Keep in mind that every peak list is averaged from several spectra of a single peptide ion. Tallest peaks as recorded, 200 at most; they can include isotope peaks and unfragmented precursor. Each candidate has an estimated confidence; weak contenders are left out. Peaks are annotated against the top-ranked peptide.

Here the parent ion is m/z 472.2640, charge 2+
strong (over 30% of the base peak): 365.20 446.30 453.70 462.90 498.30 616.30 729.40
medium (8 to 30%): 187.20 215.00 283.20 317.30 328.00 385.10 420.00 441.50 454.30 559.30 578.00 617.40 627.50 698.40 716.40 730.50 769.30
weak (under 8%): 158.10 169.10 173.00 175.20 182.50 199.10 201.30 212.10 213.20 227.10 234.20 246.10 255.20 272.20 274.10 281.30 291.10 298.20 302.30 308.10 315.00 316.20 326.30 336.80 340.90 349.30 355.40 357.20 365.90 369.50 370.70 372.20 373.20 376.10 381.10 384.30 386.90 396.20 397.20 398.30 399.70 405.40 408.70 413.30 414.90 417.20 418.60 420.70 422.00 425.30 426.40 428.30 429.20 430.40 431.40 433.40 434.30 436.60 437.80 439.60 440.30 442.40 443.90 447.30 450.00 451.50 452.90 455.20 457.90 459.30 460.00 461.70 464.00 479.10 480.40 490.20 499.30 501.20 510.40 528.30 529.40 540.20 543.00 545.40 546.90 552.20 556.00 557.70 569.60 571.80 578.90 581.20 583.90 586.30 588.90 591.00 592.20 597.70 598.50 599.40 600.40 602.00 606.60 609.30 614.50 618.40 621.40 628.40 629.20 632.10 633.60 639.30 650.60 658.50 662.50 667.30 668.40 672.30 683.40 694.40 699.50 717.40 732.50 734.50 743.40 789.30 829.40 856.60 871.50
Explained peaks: y1 175.20, y2 246.10, y3 317.30, y4 446.30, y5 559.30, y6 616.30, y7 729.40, y7 2+ 365.20, b2 215.00, b3 328.00, b4 385.10, b5 498.30, b6 627.50, b7 698.40, b8 769.30, b6-H2O 609.30, a2 187.20, p-H2O 2+ 462.90, y4 13C 447.30, b5 13C 499.30, y6 13C 617.40, b6 13C 628.40, b7 13C 699.50, y7 13C 730.50
Candidates:
- DVLGIEAAR - 0.99
Formula: C40H70N12O14 | Theoretical neutral mass: 942.5134 Da | Share of listed intensity explained: 56% | Protein: DNA-directed RNA polymerase III subunit rpc1 (rpc1, O94666) | Residues: 1270-1278 | Taxon: Schizosaccharomyces pombe | Residues whose order the peaks leave open: D1-V2

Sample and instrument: The material is from Schizosaccharomyces pombe. Fragmentation method: CID. MS2 resolution: low (0.5 m/z tolerance).